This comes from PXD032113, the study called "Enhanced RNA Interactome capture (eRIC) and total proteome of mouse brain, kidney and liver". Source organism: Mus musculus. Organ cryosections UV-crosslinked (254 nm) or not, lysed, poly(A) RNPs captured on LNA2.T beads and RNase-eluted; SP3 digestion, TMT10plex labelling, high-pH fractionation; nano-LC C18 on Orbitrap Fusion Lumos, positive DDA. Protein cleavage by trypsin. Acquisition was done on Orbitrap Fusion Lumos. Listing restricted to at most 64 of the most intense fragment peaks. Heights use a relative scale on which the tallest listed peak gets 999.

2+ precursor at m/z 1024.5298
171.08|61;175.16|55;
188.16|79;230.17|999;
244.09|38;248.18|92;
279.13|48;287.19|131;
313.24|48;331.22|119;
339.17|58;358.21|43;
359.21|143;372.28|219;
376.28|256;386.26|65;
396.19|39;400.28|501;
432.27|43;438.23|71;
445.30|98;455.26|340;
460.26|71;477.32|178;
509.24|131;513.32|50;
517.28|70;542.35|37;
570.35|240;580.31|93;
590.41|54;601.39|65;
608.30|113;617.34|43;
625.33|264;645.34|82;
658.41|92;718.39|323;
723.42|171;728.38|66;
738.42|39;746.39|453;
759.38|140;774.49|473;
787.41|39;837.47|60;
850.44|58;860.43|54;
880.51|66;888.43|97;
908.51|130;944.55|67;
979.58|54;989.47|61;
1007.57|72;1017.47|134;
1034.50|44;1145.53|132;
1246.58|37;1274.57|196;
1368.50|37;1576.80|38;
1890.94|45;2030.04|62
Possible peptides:
#1 [+229.1629]-ETGQNEEQEPSLTK[+229.1629] 0.99
PTMs: a TMT 6/10/11-plex tag on the N-terminus and a TMT 6/10/11-plex tag on K14; Molecular formula: C80[13C]8H144N20[15N]2O33; Share of listed intensity explained: 41%; Backbone bonds with an ion: 12 of 13; Organism: Mus musculus
Fragment assignments: 230.17 = intact tag, 774.49 = y5, 376.28 = y1, 1274.57 = b9, 477.32 = y2, 359.21 = b1, 759.38 = b5, 1017.47 = b7, 1145.53 = b8, 331.22 = a1, 888.43 = b6, 645.34 = b4, 460.26 = b2, 517.28 = b3, 989.47 = a7, 860.43 = a6, 590.41 = y3, 617.34 = a4, 432.27 = a2, 1246.58 = a9